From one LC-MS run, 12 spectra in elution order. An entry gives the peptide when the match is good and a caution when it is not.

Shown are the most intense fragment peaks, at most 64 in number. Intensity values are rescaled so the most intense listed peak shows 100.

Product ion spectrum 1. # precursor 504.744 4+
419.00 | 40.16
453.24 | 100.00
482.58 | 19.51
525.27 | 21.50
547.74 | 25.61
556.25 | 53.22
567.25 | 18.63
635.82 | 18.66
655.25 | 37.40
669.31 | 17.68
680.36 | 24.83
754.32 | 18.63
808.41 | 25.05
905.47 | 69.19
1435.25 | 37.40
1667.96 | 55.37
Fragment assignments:
mz,ion
680.36,y5
808.41,y7
905.47,y8
453.24,y8^2+
525.27,y14^3+
655.25,b5
754.32,b6
556.25,b9^2+
547.74,b9-NH3^2+
Candidate sequences:
#1 (+27.99)-NYHPDVNKDPGAEEKFK, probability 35%

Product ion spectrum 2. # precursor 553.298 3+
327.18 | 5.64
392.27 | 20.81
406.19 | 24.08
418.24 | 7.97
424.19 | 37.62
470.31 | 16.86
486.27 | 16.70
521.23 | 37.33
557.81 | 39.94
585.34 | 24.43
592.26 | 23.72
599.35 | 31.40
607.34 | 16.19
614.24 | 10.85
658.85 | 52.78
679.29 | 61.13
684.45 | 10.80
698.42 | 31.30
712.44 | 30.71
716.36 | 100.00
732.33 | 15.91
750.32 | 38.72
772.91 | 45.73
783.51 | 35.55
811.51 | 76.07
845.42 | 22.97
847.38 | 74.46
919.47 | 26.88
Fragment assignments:
mz,ion
406.19,y4
521.23,y5
592.26,y6
679.29,y7
750.32,y8
847.38,y9
424.19,y9^2+
658.85,y13^2+
716.36,y14^2+
772.91,y15^2+
599.35,b5
712.44,b6
811.51,b7
732.33,y8-H2O
783.51,a7
470.31,internal TRLV
486.27,internal LDTR
Candidate sequences:
#1 LLDTRLVPASAN(+0.98)GDSK, probability 95%
Molecular formula: C70H120N20O26; Bond coverage: 11 of 15

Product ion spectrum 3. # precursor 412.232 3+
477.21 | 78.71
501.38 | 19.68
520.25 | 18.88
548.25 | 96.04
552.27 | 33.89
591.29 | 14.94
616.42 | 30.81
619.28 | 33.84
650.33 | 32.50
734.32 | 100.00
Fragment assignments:
mz,ion
501.38,y4
477.21,b3
548.25,b4
619.28,b5
734.32,b6
520.25,a4
591.29,a5
Candidate sequences:
#1 (+27.99)-YREAADLIKK, probability 35%

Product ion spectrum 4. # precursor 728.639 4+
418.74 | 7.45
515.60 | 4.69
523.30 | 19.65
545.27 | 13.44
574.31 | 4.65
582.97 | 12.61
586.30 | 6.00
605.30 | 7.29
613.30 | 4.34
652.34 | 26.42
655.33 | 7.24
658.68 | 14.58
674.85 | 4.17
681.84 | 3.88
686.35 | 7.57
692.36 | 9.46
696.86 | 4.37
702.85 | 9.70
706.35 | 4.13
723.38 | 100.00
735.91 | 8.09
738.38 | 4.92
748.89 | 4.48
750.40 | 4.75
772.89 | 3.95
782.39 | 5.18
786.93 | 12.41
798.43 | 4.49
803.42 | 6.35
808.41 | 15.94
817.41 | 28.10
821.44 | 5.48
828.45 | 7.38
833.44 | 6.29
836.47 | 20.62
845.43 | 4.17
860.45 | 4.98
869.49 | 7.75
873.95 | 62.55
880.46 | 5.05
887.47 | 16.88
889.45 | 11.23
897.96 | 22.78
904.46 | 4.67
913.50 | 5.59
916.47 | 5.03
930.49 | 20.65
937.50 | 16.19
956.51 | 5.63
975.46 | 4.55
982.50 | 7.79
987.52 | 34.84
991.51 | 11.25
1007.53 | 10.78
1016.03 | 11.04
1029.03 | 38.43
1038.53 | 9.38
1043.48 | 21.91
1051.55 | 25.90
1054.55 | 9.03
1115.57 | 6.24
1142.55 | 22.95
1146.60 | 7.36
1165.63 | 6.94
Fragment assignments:
mz,ion
523.30,y4
652.34,y5
723.38,y6
836.47,y7
418.74,y7^2+
937.50,y8
1051.55,y9
786.93,y14^2+
1007.53,y18^2+
887.47,y23^3+
613.30,b10^2+
738.38,b12^2+
817.41,b14^2+
545.27,b14^3+
873.95,b15^2+
582.97,b15^3+
930.49,b16^2+
987.52,b17^2+
658.68,b17^3+
692.36,b18^3+
706.35,y6-NH3
574.31,y10-NH3^2+
772.89,b13-H2O^2+
808.41,b14-H2O^2+
1029.03,b18-H2O^2+
Candidate sequences:
#1 HLKFNEQAEQIHSAIINTIAEGKYR at M+1, probability 99%
Molecular formula: C129H204N38O39; Bond coverage: 13 of 24

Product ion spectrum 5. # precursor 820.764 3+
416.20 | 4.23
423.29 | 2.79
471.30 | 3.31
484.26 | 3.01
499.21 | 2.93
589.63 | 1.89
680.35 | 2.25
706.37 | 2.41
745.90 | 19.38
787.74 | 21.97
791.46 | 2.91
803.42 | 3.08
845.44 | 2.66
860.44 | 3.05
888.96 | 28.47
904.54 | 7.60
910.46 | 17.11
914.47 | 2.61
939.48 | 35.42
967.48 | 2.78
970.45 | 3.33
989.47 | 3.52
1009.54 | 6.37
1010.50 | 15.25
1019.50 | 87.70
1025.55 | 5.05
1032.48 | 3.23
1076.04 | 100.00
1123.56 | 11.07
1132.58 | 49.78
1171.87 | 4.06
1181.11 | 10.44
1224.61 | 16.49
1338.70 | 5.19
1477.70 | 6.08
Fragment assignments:
mz,ion
745.90,y13^2+
803.42,y14^2+
860.44,y15^2+
888.96,y16^2+
939.48,y17^2+
1019.50,y18^2+
1076.04,y19^2+
1132.58,y20^2+
1181.11,y21^2+
787.74,y21^3+
1025.55,y9-NH3
1010.50,y18-H2O^2+
484.26,internal PIIC(+57.02)
Candidate sequences:
#1 VPIIC(+57.02)TGNDFSTLYAPLIRD(-18.01)GR, probability 35%

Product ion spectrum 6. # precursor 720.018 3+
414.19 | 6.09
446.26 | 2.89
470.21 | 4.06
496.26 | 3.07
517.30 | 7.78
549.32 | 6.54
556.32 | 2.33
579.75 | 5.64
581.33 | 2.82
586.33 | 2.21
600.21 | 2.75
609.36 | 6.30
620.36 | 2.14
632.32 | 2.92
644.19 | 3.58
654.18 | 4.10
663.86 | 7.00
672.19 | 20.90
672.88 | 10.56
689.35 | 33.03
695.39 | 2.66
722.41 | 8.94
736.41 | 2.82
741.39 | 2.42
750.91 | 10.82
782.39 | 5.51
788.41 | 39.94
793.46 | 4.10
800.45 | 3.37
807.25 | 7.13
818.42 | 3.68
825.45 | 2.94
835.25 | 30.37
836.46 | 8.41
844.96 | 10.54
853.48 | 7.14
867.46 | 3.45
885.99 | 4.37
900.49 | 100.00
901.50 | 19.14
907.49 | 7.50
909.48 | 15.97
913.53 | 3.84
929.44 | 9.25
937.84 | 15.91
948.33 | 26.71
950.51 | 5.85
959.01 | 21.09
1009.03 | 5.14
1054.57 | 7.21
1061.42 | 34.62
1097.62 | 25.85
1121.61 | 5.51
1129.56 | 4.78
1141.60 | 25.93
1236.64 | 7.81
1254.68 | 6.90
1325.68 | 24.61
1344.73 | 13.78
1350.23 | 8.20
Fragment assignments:
mz,ion
446.26,y4
517.30,y5
632.32,y6
689.35,y7
788.41,y8
901.50,y9
1097.62,y11
549.32,y11^2+
672.19,b6
835.25,b7
948.33,b8
1061.42,b9
654.18,b6-H2O
644.19,a6
807.25,a7
581.33,internal PVIVGD
Candidate sequences:
#1 ISC(+57.02)DGDYLLPVIVGDAAVEK with an aluminium ion in place of three protons (+23.958 Da); the site is not settled, probability 90%

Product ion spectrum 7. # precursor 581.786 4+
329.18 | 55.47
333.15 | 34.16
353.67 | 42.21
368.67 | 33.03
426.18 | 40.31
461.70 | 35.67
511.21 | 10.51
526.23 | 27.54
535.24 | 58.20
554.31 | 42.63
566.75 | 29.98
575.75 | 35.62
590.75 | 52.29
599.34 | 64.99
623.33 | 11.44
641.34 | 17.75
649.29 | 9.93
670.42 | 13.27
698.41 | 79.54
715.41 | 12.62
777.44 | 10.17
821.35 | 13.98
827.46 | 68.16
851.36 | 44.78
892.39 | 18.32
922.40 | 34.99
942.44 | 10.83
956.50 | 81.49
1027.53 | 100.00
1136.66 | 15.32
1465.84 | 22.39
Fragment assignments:
mz,ion
554.31,y5
641.34,y6
851.36,y8
426.18,y8^2+
922.40,y9
461.70,y9^2+
535.24,y10^2+
649.29,y12^2+
599.34,b5
698.41,b6
827.46,b7
956.50,b8
1027.53,b9
623.33,y6-H2O
526.23,y10-H2O^2+
590.75,y11-H2O^2+
Candidate sequences:
#1 KIDELVEEAVEFADASPQPGR with an aluminium ion in place of three protons (+23.958 Da); the site is not settled, probability 90%

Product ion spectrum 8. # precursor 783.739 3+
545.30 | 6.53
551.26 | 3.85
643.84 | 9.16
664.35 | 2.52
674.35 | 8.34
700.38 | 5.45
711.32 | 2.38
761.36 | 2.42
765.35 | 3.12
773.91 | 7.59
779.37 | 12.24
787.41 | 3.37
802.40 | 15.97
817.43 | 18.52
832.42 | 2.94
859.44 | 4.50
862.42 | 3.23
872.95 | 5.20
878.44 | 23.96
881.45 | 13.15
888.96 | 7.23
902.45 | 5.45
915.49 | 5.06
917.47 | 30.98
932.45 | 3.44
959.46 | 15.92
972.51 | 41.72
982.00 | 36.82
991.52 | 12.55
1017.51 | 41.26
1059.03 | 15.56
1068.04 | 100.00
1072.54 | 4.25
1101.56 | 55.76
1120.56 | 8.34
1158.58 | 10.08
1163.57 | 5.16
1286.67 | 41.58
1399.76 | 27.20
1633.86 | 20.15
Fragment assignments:
mz,ion
545.30,y4
674.35,y5
802.40,y6
915.49,y7
972.51,y8
1101.56,y9
1286.67,y10
643.84,y10^2+
1399.76,y11
700.38,y11^2+
773.91,y12^2+
1633.86,y13
817.43,y13^2+
917.47,y15^2+
982.00,y16^2+
1017.51,y17^2+
1068.04,y18^2+
872.95,y14-H2O^2+
1059.03,y18-H2O^2+
Candidate sequences:
#1 TLTAEAESFLK(+57.02)EGIQEQLER, probability 65%
#2 TLTAEAESFLKE(+57.02)GIQEQLER, probability 10%
These differ only in where the modification sits.

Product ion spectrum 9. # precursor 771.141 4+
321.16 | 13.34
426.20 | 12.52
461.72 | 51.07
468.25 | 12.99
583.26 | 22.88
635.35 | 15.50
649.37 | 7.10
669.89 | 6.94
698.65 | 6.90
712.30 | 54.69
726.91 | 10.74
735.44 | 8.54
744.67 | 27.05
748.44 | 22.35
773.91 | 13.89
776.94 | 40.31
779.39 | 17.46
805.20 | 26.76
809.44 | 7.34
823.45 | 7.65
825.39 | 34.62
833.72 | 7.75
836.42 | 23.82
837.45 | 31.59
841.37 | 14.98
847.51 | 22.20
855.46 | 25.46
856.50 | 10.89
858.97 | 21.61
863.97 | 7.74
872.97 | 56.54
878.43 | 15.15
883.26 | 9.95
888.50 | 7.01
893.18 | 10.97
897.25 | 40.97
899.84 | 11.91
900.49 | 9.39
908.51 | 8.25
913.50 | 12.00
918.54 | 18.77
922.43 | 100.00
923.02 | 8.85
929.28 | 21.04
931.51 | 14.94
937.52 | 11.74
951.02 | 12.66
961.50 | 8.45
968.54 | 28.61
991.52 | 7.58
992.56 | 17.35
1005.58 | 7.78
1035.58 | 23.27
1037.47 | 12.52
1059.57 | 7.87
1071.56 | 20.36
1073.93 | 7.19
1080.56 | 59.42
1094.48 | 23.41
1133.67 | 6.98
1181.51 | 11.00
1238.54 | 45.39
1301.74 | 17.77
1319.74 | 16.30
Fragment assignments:
mz,ion
321.16,y2
583.26,y4
712.30,y5
825.39,y6
922.43,y7
461.72,y7^2+
1037.47,y8
1094.48,y9
1181.51,y10
1238.54,y11
635.35,b6
748.44,b7
847.51,b8
918.54,b9
1005.58,b10
1133.67,b11
1319.74,b12
837.45,b16^2+
872.97,b17^2+
951.02,b19^2+
1080.56,b22^2+
1301.74,b12-H2O
863.97,b17-H2O^2+
913.50,b18-H2O^2+
1071.56,b22-H2O^2+
426.20,internal PGAEA
Candidate sequences:
#1 VVDLAHLVASKWPGAEAVGSGDPLEDFC(+71.04)K, probability 75%

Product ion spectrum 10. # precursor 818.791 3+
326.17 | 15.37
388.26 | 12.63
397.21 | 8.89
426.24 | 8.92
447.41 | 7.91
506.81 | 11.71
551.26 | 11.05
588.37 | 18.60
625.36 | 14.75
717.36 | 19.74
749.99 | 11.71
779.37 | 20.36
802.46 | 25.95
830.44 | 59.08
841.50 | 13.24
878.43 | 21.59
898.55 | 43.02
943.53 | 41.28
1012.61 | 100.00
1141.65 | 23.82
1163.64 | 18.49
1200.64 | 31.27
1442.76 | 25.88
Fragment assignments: no assignments
Candidate sequences: unidentified

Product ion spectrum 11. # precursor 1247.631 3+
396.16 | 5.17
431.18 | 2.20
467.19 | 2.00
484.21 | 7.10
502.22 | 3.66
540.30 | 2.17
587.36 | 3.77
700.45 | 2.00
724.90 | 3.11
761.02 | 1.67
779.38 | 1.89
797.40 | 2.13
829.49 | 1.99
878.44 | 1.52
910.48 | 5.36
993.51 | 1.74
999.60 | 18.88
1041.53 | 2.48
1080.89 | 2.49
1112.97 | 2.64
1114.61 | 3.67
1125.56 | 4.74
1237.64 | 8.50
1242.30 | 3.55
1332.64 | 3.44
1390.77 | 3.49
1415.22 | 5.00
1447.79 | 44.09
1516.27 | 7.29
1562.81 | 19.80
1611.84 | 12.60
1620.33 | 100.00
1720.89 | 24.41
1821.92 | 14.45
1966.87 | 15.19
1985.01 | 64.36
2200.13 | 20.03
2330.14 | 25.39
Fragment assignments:
mz,ion
587.36,y5
700.45,y6
829.49,y7
999.60,y9
1114.61,y10
1390.77,y12
1447.79,y13
1562.81,y14
1720.89,y16
1821.92,y17
1985.01,y18
2330.14,y21
1415.22,y25^2+
1620.33,y29^2+
502.22,b5
1041.53,b10
1611.84,y29-NH3^2+
484.21,b5-H2O
Candidate sequences:
#1 QSQSAPLTVEEQIMTIYTGTN(+0.98)GYLDGLEIGQVRK, probability 90%
Molecular formula: C162H262N42O57S; Bond coverage: 15 of 33

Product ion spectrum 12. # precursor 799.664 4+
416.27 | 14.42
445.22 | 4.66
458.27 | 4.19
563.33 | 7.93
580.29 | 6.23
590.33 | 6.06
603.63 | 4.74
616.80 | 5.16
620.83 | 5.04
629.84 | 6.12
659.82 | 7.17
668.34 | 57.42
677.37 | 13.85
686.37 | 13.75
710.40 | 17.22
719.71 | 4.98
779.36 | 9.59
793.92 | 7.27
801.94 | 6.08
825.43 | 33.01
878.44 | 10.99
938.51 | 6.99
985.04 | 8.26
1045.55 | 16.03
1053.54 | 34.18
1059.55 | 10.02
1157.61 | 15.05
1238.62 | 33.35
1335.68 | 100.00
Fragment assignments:
mz,ion
416.27,y4
563.33,y5
710.40,y6
825.43,y7
938.51,y8
1053.54,y9
1238.62,y11
1335.68,y12
668.34,y12^2+
458.27,b4
1157.61,b10
629.84,b11^2+
686.37,b12^2+
878.44,b23^3+
659.82,y12-NH3^2+
620.83,b11-H2O^2+
677.37,b12-H2O^2+
Candidate sequences:
#1 TDKIKDEDIVTLVDQFPGQS(+27.99)IDFFGALR, probability 40%

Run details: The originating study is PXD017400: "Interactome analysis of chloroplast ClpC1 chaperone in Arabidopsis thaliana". The material is from Arabidopsis thaliana. In vivo substrate trapping of the chloroplast chaperone CLPC1 in Arabidopsis thaliana. Rosette leaf extracts from plants expressing STREPII-tagged CLPC1 wild type or a Walker B trap mutant were affinity purified and analysed by gel-slice LC-MS/MS to find enriched interactors. Recorded for this sample: material: rosette leaf, StrepTactin affinity eluate. Proteolysis: trypsin. Instrument | Q Exactive.